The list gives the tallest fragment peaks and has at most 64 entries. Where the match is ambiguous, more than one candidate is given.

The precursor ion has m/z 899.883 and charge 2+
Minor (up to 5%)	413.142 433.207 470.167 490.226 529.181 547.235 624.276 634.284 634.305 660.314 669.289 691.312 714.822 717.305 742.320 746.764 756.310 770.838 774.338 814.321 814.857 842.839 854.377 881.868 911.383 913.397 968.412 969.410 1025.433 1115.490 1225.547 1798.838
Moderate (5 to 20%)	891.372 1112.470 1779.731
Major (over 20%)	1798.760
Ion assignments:
| m/z | ion |
|---|---|
| 433.207 | y5 |
| 490.226 | y6 |
| 634.284 | y8 |
| 669.289 | b9-H2O |
| 691.312 | y9 |
| 742.320 | y19++ |
| 756.310 | b10-H2O |
| 770.838 | y20++ |
| 774.338 | b10 |
| 854.377 | y10 |
| 891.372 | prec-NH3++ |
| 911.383 | y11 |
| 968.412 | y12 |
| 1025.433 | y13 |
| 1112.470 | y14 |
| 1225.547 | y15 |
| 1798.760 | prec |
Possible peptides: {"[Carbamidomethyl]-GGSGGGGSISGGGYGSGGGSGGR": 0.35}
Neutral mass: 1797.751 Da

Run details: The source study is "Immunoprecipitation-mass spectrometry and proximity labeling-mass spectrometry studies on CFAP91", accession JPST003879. Species of origin: Mus musculus. The sample: method: nanoLC-MS/MS, timsTOF Pro. Peptides were generated by digestion with trypsin.